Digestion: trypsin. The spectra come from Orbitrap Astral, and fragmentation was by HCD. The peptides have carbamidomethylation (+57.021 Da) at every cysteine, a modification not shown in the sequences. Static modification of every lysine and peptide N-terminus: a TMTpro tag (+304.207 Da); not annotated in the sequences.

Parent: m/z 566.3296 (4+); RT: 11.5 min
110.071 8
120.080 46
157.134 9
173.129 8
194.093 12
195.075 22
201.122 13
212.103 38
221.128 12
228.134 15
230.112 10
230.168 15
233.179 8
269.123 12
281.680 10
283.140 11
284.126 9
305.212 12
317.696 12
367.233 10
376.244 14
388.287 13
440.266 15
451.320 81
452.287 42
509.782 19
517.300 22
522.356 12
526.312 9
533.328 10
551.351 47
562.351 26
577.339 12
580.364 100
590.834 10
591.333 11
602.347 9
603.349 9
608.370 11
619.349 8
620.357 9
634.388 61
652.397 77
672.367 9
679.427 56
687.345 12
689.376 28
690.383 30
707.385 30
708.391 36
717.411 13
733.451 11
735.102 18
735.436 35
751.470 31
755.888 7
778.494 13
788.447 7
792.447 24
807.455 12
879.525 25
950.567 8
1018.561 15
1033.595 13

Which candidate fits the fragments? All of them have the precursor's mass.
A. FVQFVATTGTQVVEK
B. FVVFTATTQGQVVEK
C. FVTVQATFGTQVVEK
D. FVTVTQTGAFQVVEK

The answer is C, FVTVQATFGTQVVEK.

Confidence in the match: near certain
Labelled peaks: y2 (580.364) | y1 (451.320) | b3 (652.397) | b3-H2O (634.388) | y3 (679.427) | b2 (551.351) | imm F (120.080) | b1 (452.287) | internal-TQ-H2O (212.103) | b4 (751.470) | y2-H2O (562.351) | b5 (879.525) | internal-VQ (228.134) | b7-H2O (1033.595) | y4 (778.494) | internal-VT (201.122) | intact tag (305.212) | b4-H2O (733.451) | y2-H2O^2 (281.680) | internal-TQ (230.112) | internal-VT-CO (173.129) | b6 (950.567)